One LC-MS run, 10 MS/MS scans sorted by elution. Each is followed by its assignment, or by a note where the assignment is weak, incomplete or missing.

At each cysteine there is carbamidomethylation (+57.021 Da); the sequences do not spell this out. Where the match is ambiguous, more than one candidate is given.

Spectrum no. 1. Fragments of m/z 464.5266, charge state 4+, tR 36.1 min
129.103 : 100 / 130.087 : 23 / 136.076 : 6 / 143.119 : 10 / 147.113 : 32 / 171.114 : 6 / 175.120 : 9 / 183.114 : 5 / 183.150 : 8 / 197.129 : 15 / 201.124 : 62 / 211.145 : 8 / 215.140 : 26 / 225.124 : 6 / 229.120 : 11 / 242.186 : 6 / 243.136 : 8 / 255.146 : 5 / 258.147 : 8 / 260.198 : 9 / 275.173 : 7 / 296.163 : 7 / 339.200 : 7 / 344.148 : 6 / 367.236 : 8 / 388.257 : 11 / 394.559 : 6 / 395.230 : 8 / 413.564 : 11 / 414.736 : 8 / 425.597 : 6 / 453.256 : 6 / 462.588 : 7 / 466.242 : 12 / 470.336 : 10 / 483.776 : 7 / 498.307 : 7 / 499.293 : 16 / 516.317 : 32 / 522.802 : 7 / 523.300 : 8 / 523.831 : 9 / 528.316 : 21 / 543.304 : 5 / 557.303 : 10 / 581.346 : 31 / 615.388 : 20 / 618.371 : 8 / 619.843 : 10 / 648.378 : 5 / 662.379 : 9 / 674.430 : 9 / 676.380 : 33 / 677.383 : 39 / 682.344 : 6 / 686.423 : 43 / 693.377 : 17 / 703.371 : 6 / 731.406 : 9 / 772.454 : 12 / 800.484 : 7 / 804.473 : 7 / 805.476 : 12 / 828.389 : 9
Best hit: GSKPVRPPAPGHGFPLIK, fairly confident, 90%
Bonds covered: 7 of 17
Matched peaks:
y1-H2O 129.10
y1-NH3 130.09
y1 147.11
y2-H2O 242.19
b3-H2O 255.15
y2 260.20
b12^3 394.56
b13^3 413.56
b14^3 462.59
y4 470.34
b11^2 522.80
b11^2+i 523.30
y15^3 528.32
b13^2 619.84
y6 674.43
b14^2 693.38
Probable co-eluting peptide: DLDLKKPIYQR, 3+, precursor 463.60. Ions: y1 175.12, b2 229.12, b3 344.15, y3 466.24, y5 676.38, y6 804.47

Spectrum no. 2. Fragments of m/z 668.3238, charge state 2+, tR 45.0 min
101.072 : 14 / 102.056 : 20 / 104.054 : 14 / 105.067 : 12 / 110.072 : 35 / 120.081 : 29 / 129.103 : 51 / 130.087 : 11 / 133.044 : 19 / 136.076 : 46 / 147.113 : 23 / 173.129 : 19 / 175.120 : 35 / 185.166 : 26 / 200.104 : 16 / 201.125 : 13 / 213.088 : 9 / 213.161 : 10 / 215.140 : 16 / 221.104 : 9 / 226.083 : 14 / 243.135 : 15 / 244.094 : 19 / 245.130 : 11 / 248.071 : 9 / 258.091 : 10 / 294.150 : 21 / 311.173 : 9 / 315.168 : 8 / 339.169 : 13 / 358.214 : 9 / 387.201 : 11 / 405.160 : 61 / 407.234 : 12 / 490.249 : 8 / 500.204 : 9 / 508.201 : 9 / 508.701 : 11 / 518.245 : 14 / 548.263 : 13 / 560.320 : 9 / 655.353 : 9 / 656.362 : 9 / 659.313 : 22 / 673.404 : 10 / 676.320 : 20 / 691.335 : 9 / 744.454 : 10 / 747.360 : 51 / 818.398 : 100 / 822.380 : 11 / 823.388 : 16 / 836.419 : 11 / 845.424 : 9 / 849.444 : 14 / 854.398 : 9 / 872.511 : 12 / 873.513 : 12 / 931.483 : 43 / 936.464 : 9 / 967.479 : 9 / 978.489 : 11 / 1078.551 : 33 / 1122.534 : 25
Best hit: CPFLAAQMNQR, confident, 99%
Bonds covered: 7 of 10
Matched peaks:
Imm-Q 101.07
Imm-M 104.05
Imm-F 120.08
a1 133.04
y1 175.12
b2 258.09
int PFL 358.21
b3 405.16
a4 490.25
b4 518.25
y4 548.26
precursor-H2O^2 659.31
y5 676.32
y6 747.36
y7 818.40
y8 931.48
y9 1078.55

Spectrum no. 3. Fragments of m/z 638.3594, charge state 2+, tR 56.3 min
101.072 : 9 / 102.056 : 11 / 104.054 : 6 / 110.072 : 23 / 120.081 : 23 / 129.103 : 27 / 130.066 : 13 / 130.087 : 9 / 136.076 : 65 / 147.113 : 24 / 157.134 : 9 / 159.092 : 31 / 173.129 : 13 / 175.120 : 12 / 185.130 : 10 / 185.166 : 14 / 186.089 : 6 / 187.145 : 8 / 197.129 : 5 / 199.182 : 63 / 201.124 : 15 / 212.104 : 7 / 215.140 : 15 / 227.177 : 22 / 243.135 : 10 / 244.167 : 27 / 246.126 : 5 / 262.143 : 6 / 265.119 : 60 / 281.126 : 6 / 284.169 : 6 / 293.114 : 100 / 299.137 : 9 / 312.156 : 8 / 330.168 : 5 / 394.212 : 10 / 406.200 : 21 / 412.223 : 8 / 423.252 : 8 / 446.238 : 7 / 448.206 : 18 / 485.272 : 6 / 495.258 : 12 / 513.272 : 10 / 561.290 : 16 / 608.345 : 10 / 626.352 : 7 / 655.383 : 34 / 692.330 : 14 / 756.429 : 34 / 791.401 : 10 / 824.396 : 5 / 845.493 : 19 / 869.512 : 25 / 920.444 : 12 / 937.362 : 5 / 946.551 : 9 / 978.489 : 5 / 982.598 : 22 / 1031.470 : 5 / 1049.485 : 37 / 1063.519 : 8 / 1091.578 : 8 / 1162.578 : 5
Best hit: LAESM[+15.9949]IQNLIK, tentative, 55%; alternatively anything else, tentative, 45%
Matched peaks:
Imm-Q 101.07
Imm-E 102.06
Imm-M 104.05
y1-H2O 129.10
y1-NH3 130.09
y1 147.11
a2 157.13
b2 185.13
y9 1091.58

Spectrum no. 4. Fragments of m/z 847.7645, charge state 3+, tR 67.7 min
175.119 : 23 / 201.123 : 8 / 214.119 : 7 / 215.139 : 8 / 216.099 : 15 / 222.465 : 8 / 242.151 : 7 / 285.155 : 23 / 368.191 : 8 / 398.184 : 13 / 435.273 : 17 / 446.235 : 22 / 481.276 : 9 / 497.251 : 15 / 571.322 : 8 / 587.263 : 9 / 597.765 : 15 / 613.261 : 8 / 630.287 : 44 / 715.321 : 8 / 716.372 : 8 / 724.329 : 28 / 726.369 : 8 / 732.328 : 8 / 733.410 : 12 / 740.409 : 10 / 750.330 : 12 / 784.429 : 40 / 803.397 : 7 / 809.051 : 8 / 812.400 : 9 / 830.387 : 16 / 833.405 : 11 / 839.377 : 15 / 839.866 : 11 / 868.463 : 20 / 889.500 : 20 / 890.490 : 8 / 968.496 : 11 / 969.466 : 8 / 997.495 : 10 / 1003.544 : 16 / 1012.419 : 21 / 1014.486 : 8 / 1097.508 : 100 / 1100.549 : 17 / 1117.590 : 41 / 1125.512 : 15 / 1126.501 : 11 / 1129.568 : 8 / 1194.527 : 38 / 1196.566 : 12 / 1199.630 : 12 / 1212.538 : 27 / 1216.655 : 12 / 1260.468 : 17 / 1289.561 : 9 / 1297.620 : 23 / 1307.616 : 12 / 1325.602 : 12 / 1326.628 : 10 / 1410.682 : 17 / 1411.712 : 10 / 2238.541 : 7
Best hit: SQYAHYFDLSLVNNGVDETLKK, confident, 99%
Bonds covered: 11 of 21
Matched peaks:
b2 216.10
b5 587.26
b10-H2O^2 597.77
y6-NH3 716.37
y6 733.41
b6 750.33
y8 889.50
y9 1003.54
b8 1012.42
y10-NH3 1100.55
y10 1117.59
b9 1125.51
b10-H2O 1194.53
y11-NH3 1199.63
b10 1212.54
y11 1216.66
b11-H2O 1307.62
b11 1325.60
Probable co-eluting peptide: NAVITVPAYFNDSQR, 2+, precursor 847.93. Ions: y1 175.12, b3 285.16, y9 1097.51, y10 1196.57, y11 1297.62

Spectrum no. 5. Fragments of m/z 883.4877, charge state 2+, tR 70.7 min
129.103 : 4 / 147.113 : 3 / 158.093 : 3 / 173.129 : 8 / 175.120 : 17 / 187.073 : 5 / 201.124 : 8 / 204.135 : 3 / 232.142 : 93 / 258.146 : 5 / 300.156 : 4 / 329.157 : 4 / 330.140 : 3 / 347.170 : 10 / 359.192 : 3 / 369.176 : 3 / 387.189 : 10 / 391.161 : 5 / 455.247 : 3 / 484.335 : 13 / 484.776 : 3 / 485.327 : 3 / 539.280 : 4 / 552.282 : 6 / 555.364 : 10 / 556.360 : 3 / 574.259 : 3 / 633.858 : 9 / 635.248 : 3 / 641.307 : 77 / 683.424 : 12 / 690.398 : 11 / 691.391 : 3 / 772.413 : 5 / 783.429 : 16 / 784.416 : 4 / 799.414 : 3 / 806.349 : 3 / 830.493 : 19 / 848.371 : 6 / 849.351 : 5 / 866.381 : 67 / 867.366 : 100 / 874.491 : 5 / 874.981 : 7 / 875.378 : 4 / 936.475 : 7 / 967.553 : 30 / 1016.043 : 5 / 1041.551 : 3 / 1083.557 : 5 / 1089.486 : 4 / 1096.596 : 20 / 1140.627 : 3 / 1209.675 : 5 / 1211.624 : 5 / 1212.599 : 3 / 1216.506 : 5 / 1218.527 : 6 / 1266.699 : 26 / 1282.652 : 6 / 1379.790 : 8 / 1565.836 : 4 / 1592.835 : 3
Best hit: SLGELGLEHFQAPLVR, confident, 99%
Bonds covered: 12 of 15
Matched peaks:
y1-NH3 158.09
a2 173.13
y1 175.12
b2 201.12
b3 258.15
int LGE 300.16
a4 359.19
b4-H2O 369.18
b4 387.19
b6-H2O 539.28
y5 555.36
y11^2 633.86
y6 683.42
y12^2 690.40
y14^2 783.43
b8 799.41
y7 830.49
precursor-H2O^2 874.49
precursor-NH3^2 874.98
b9 936.48
y8 967.55
b10 1083.56
y9 1096.60
y10 1209.68
b11 1211.62
y11 1266.70
b12 1282.65
y12 1379.79
y14 1565.84

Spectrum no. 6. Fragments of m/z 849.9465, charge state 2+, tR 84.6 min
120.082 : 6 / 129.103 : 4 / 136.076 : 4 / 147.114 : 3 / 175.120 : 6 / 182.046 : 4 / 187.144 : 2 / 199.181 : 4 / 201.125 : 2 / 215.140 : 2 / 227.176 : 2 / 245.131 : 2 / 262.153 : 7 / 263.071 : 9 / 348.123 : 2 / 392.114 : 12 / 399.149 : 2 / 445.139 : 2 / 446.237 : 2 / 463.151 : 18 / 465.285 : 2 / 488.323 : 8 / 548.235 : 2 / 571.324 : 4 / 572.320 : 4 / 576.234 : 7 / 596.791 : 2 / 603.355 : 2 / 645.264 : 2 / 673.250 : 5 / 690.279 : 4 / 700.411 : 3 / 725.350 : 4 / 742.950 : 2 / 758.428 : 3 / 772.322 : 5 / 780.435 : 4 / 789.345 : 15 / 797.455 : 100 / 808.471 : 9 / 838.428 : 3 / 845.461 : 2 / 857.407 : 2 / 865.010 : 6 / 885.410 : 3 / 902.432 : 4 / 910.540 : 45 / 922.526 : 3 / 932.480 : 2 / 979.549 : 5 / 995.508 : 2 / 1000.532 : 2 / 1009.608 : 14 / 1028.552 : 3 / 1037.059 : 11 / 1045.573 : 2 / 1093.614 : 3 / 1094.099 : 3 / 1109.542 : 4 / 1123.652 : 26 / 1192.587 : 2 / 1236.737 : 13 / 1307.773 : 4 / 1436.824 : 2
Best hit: DM[+15.9949]EALNVLPPDVLTR, confident, 99%
Bonds covered: 9 of 14
Matched peaks:
y1 175.12
int LT-CO 187.14
int LT 215.14
b2 263.07
int M[+15.9949]EA 348.12
b3 392.11
b4-H2O 445.14
b4 463.15
y4 488.32
b5 576.23
b6-NH3 673.25
b6 690.28
b7-CH4SO 725.35
b7-NH3 772.32
y7-NH3 780.44
b7 789.35
y7 797.46
b8-NH3 885.41
b8 902.43
y8 910.54
y9 1009.61
y10 1123.65
y11 1236.74
y12 1307.77
y13 1436.82

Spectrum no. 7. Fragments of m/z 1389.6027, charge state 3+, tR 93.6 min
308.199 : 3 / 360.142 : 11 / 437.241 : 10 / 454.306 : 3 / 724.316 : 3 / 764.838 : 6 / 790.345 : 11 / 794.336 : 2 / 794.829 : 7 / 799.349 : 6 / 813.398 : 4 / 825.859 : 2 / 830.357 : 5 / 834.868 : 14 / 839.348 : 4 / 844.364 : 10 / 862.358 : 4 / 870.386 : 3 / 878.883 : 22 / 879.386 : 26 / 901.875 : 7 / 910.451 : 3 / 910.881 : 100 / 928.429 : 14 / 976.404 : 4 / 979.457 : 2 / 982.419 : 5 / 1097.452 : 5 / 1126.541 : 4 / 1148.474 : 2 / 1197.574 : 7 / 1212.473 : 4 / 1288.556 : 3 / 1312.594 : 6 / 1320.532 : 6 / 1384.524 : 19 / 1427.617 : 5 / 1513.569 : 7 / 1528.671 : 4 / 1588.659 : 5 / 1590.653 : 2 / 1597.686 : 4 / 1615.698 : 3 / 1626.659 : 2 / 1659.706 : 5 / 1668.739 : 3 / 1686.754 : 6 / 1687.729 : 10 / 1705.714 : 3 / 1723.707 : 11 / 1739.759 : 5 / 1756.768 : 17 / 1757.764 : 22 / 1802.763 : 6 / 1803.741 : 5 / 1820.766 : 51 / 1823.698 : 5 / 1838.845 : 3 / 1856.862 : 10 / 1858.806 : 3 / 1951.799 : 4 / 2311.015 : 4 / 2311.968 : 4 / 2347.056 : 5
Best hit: LGLGIDEDDPTADDTSAAVTEEMPPLEGDDDTSRM[+15.9949]EEVD, confident, 99%
Bonds covered: 22 of 38
Matched peaks:
int PPL 308.20
int TEE 360.14
int PPLE 437.24
b5 454.31
y6 794.34
b8 813.40
y15-CH4SO^2 830.36
y15^2 862.36
y16-CH4SO^2 878.88
y16-CH4SO^2+i 879.39
y16-H2O^2 901.88
y16^2 910.88
b9 928.43
y17^2 976.40
y8 982.42
y9 1097.45
b11 1126.54
y10-CH4SO 1148.47
b12 1197.57
y10 1212.47
b13 1312.59
y12-CH4SO 1320.53
y12 1384.52
b14 1427.62
y13 1513.57
b15 1528.67
b16-H2O 1597.69
b16 1615.70
y14 1626.66
y15-CH4SO 1659.71
b17-H2O 1668.74
b17 1686.75
y15-H2O 1705.71
y15 1723.71
b18-H2O 1739.76
b34-NH3^2 1756.77
b18 1757.76
y16-H2O 1802.76
y16-NH3 1803.74
y16 1820.77
b19-H2O 1838.85
b19 1856.86
y17 1951.80
b23 2347.06

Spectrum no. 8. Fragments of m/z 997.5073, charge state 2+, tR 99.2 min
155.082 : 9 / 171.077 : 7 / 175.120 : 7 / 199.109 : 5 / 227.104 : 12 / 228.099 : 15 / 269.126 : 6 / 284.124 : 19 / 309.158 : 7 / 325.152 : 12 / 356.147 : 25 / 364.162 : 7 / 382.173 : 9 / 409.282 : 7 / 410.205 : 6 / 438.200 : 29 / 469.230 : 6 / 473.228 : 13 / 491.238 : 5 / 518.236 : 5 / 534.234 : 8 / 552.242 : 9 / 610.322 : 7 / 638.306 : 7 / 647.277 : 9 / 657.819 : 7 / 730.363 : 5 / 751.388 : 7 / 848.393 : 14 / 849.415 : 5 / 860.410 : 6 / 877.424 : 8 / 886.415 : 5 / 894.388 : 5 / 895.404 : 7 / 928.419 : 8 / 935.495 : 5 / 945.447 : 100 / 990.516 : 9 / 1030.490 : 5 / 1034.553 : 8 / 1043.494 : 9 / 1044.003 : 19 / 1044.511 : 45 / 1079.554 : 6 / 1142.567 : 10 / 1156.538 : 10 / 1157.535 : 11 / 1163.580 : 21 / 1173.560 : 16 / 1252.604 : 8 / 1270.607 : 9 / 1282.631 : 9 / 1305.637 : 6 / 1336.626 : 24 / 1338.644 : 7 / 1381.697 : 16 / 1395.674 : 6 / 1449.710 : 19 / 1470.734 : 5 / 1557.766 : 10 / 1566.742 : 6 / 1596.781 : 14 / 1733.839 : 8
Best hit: TVNIWQFDLETLCQAR, fairly confident, 90%
Bonds covered: 5 of 15
Matched peaks:
y1 175.12
y6-H2O 730.36
y7 877.42
y8 990.52
y10 1252.60
y12 1566.74

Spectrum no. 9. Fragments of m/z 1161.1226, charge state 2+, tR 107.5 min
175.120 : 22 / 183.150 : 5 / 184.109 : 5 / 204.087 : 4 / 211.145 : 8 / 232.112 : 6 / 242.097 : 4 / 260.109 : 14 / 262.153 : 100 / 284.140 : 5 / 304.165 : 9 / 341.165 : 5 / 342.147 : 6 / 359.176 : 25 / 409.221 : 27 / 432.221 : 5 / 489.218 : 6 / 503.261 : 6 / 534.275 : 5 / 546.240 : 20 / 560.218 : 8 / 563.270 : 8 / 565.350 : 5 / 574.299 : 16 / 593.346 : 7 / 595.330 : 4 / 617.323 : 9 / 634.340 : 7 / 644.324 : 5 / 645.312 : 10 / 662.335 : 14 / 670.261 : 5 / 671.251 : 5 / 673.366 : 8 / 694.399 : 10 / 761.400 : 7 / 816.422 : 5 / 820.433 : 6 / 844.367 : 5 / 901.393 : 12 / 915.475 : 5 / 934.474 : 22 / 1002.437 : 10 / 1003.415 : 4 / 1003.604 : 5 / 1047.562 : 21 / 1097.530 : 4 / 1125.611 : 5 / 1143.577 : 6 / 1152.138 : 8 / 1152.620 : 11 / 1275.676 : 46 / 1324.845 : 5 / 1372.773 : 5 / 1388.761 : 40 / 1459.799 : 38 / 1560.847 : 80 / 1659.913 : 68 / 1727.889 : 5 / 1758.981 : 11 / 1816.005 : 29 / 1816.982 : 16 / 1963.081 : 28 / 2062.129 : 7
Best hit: QMVFGVVTAIDLLNFVAAQER, confident, 99%
Bonds covered: 18 of 20
Matched peaks:
y1 175.12
a2 232.11
b2-H2O 242.10
b2 260.11
y2 304.17
b3-H2O 341.17
b3-NH3 342.15
b3 359.18
y3 432.22
b4-NH3 489.22
y4 503.26
b5-NH3 546.24
b5 563.27
y5 574.30
a6 634.34
b6-H2O 644.32
b6-NH3 645.31
b6 662.34
y6 673.37
b7 761.40
y7 820.43
b9-H2O 915.48
y8 934.47
y9 1047.56
precursor-NH3^2 1152.62
y11 1275.68
y12 1388.76
y13 1459.80
y14 1560.85
y15 1659.91
y16 1758.98
y17 1816.01
y18 1963.08
y19 2062.13

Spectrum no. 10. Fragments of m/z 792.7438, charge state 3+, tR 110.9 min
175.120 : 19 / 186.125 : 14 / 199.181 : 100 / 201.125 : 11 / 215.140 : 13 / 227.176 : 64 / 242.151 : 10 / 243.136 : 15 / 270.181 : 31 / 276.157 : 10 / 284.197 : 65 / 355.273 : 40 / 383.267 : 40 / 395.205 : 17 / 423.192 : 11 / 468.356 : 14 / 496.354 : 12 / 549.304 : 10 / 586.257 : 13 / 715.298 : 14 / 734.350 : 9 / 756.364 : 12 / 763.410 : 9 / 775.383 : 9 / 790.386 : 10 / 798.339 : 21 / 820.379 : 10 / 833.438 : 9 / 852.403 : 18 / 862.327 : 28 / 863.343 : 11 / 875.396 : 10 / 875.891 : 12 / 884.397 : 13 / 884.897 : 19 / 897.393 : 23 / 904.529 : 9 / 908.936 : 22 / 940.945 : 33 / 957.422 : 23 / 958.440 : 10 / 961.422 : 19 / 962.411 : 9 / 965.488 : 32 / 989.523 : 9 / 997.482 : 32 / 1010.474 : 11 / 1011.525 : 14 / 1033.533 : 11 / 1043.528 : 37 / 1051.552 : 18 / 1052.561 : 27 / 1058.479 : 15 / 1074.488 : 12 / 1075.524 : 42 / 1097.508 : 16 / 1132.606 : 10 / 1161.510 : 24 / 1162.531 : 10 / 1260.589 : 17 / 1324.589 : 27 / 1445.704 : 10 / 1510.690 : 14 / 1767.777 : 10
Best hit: LLGVIIEEGKYSLVM[+15.9949]EYM[+15.9949]EK, confident, 99%
Bonds covered: 13 of 19
Matched peaks:
int GK 186.13
a2 199.18
int SL 201.13
int IE-CO 215.14
b2 227.18
int IE 243.14
int LGV 270.18
y2 276.16
b3 284.20
a4 355.27
b4 383.27
y3 423.19
a5 468.36
b5 496.35
y4 586.26
y5 715.30
y6-CH4SO 798.34
y14-CH4SO^2 852.40
y6 862.33
y14-H2O^2 875.40
y14-NH3^2 875.89
y14^2 884.40
y14^2+i 884.90
y15-CH4SO^2 908.94
y15^2 940.95
y16-CH4SO^2 965.49
y16^2 997.48
y18-CH4SO^2 1043.53
y8 1074.49
y18^2 1075.52
y9 1161.51
y10-CH4SO 1260.59
y10 1324.59
y12-CH4SO 1445.70
y14 1767.78

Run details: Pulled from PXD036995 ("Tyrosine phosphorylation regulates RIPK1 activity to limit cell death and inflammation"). Sample source (organism): Homo sapiens. Sample details: strain: HEK293T; material: cells; genotype: overexpression of Flag-tagged human RIPK1; treatment: anti-Flag pull-down of Flag-RIPK1; extract: anti-Flag immunoprecipitate, in-gel tryptic digest. Enzyme: trypsin. Spectra were acquired by HCD fragmentation; the instrument was Orbitrap Fusion.